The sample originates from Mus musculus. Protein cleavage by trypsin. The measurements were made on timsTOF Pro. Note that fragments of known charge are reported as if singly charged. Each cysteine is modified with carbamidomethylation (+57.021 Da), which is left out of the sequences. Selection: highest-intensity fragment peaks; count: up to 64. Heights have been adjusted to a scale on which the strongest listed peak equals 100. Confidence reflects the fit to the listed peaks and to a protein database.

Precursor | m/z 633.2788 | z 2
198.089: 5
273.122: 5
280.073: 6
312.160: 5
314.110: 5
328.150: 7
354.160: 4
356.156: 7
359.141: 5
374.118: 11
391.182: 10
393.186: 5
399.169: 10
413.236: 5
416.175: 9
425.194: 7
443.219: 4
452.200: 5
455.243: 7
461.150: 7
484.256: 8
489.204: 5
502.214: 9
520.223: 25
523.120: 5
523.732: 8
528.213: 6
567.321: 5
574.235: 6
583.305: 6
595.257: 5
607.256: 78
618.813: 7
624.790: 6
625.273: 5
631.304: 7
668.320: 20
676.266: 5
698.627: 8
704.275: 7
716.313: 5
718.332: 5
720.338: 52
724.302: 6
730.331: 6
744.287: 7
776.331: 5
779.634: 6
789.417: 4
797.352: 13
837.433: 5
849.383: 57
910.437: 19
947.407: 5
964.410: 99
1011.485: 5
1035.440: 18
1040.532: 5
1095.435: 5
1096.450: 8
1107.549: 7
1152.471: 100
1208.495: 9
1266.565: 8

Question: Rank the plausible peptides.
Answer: LGMDELSEEDK [confident, 99%]

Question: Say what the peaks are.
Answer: int EED = 374.118, y(3) = 391.182, b(4)-H2O = 399.169, y(7)(2+) = 425.194, int SEED = 461.150, int MDEL = 489.204, y(4)-H2O = 502.214, y(4) = 520.223, b(5)-H2O = 528.213, y(5) = 607.256, y(6) = 720.338, y(7) = 849.383, y(8) = 964.410, y(10) = 1152.471

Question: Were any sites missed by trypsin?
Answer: No missed sites.

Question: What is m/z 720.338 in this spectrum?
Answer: The ion observed at m/z 720.338 is y(6). It represents the last 6 residues (LSEEDK), charge 1+.

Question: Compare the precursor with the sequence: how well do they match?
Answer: Referenced to the computed m/z of 633.2819, the error is -4.9 ppm.

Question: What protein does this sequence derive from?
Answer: ATP synthase F(1) complex catalytic subunit beta, mitochondrial (Atp5f1b, P56480), residues 441 to 451.